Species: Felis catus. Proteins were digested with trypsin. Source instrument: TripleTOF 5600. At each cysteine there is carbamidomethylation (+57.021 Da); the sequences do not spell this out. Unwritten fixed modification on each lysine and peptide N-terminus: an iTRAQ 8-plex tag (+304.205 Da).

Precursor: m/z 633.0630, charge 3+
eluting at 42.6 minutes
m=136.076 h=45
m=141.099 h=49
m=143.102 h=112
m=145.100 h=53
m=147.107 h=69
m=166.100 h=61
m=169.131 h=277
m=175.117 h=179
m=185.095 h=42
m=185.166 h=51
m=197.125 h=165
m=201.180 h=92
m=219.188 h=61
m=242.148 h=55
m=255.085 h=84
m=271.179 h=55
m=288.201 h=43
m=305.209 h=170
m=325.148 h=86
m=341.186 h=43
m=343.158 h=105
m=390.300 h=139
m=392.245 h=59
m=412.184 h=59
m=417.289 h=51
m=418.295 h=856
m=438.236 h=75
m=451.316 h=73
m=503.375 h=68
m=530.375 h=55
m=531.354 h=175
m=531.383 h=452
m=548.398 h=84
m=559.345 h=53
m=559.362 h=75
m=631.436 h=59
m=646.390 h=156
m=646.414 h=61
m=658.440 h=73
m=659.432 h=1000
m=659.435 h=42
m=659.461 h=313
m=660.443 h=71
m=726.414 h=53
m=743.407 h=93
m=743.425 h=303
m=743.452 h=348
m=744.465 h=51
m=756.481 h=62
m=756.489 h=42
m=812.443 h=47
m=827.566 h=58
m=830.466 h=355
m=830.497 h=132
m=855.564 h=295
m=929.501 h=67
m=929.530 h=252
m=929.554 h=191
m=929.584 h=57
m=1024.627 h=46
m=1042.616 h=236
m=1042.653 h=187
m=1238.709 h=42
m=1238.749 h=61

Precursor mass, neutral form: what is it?
Result 1896.167 Da; calc: (m/z − 1.00728) × 3.

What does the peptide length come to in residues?
Length: 15 residues.

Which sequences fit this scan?
LLQPVIVSPSGTILR [firm, 99%]

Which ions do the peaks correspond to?
y1+ 175.12 | y2+ 288.20 | y5+ 559.36 | y6+ 646.39 | y7+ 743.45 | y8+ 830.47 | y9+ 929.53 | y10+ 1042.62 | y12+ 1238.75 | b1+ 418.30 | b2+ 531.38 | b3+ 659.44 | b4+ 756.49 | b5+ 855.56 | y2-NH3+ 271.18 | y7-NH3+ 726.41 | y10-H2O+ 1024.63 | a1+ 390.30 | a3+ 631.44 | a5+ 827.57 | internal PV-CO 169.13 | internal PV 197.13 | internal LQ 242.15 | internal PSGT 343.16 | intact tag 305.21

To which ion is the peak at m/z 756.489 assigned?
The peak at m/z 756.489 belongs to b4+, i.e. the first 4 residues (LLQP), charge 1+.

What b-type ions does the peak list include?
b1, b2, b3, b4 and b5.

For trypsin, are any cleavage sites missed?
The peptide contains none.